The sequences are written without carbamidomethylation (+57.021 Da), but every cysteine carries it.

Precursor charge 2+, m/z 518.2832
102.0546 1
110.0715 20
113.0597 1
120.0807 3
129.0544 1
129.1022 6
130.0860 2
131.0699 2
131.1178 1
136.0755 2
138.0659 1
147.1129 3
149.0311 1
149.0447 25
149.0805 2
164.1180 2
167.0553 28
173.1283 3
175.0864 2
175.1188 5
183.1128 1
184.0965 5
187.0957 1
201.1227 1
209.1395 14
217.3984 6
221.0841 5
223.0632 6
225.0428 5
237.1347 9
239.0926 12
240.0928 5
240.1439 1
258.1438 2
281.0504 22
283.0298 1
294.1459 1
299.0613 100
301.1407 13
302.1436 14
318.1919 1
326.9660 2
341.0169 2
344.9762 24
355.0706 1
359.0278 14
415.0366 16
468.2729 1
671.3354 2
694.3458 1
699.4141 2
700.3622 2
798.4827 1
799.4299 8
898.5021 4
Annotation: y1 (175.1188) | y6 (700.3622) | y7 (799.4299) | y8 (898.5021) | b2 (237.1347) | b3-H2O (318.1919) | a2 (209.1395) | imm. E (102.0546) | imm. H (110.0715)
Candidate: HVVEGLEPR (highly likely)
Modified residues: none | Monoisotopic mass: 1034.5509 Da | Precursor mass error: +0.9 ppm | Share of listed intensity explained: 15% | Backbone bonds with an ion: 4 of 8 | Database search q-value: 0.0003 | From protein: Fibronectin type 3 and ankyrin repeat domains 1 protein (Fank1, Q9DAM9) | Residues: 70-78 | Organism: Mus musculus | Measured neutral mass: 1034.552 Da | Residues the ladder does not order: E4-P8

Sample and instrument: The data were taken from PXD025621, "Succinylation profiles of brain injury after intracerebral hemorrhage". Sample from Mus musculus. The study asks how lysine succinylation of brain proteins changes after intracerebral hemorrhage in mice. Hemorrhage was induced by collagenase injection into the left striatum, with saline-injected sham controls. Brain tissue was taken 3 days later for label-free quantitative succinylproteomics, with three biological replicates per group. Sample conditions: strain: C57BL/6; material: brain tissue; treatment: sham (saline injection); time: 3 days after surgery; extract: succinyllysine-enriched peptides. Peptides were generated by digestion with trypsin. The instrument in this experiment was Q Exactive HF; ions were fragmented by HCD.